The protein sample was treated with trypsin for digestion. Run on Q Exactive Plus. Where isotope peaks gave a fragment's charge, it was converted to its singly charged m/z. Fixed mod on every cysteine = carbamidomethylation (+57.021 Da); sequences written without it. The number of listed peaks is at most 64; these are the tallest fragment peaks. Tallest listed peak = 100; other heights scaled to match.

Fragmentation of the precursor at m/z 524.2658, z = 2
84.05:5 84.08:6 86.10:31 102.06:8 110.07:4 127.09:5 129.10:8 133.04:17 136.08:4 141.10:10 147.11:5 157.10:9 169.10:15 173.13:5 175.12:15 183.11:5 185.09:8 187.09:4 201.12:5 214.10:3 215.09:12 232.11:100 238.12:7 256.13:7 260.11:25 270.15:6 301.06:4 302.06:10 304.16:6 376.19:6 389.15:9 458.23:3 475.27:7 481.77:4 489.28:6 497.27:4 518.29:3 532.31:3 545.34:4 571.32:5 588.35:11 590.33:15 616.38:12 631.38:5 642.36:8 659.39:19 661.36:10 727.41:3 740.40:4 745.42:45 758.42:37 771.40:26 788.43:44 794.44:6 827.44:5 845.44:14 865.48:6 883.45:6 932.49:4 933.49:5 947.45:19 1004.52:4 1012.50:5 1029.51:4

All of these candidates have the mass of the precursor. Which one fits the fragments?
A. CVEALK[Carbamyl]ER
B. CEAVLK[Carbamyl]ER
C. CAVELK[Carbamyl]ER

Select A (CVEALK[Carbamyl]ER). Match counts for b and y ions: 8 for A, 4 for B and 4 for C.

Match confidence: 0.90
Matched peaks: 84.05 -> Imm-E-H2O; 86.10 -> Imm-L/I; 102.06 -> Imm-E; 133.04 -> a1; 175.12 -> y1; 232.11 -> a2; 260.11 -> b2; 304.16 -> y2; 389.15 -> b3; 458.23 -> y3-NH3; 475.27 -> y3; 571.32 -> y4-NH3; 588.35 -> y4; 642.36 -> y5-NH3; 659.39 -> y5; 771.40 -> y6-NH3; 788.43 -> y6